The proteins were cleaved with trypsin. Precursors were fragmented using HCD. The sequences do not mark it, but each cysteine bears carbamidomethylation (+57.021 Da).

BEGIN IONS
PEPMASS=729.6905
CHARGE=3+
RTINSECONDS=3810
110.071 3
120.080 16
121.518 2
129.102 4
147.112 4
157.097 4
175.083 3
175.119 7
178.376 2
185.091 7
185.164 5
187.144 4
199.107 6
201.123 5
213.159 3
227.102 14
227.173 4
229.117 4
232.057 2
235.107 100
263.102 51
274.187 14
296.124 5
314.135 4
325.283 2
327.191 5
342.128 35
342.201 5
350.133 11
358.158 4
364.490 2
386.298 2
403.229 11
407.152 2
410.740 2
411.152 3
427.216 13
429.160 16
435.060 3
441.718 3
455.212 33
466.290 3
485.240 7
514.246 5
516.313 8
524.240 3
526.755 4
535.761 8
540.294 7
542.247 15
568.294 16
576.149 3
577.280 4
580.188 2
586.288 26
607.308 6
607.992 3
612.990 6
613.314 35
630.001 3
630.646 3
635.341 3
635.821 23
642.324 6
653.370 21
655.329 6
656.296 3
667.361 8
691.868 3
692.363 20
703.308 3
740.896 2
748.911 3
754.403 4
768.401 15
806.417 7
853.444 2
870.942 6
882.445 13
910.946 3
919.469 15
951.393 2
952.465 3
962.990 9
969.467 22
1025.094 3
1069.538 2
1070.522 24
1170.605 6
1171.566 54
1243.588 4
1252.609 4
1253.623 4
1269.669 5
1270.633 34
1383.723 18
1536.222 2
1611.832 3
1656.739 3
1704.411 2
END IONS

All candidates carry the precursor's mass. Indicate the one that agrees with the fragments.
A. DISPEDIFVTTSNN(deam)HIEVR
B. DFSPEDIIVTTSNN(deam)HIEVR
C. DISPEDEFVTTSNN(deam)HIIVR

Final answer: B, DFSPEDIIVTTSNN(deam)HIEVR. Series b and y, matched ions: 19 for A, 27 for B and 4 for C.

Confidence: 95%
Fragment assignments:
110.071  immonium H
120.080  immonium F
157.097  internal SP-CO
175.119  y1
185.091  internal SP
185.164  internal IV-CO
199.107  internal PE-CO
201.123  internal VT
213.159  internal IV
227.102  internal PE
227.173  internal II
229.117  internal DI
235.107  a2
263.102  b2
274.187  y2
296.124  internal SPE-H2O
314.135  internal SPE
327.191  y5^2+
342.128  internal PED
342.201  internal DII
350.133  b3
358.158  internal EDI
403.229  y3
429.160  internal SPED
441.718  y7^2+
455.212  internal PEDI
485.240  y8^2+
516.313  y4
526.755  y9-H2O^2+
535.761  y9^2+
568.294  internal PEDII
577.280  y10-H2O^2+
586.288  y10^2+
613.314  y16^3+
635.821  y11^2+
642.324  y17^3+
653.370  y5
667.361  internal PEDIIV
692.363  y12^2+
748.911  y13^2+
768.401  y6
806.417  y14^2+
870.942  y15^2+
882.445  y7
910.946  y16-NH3^2+
919.469  y16^2+
962.990  y17^2+
969.467  y8
1070.522  y9
1171.566  y10
1252.609  y11-H2O
1253.623  y11-NH3
1270.633  y11
1383.723  y12
1611.832  y14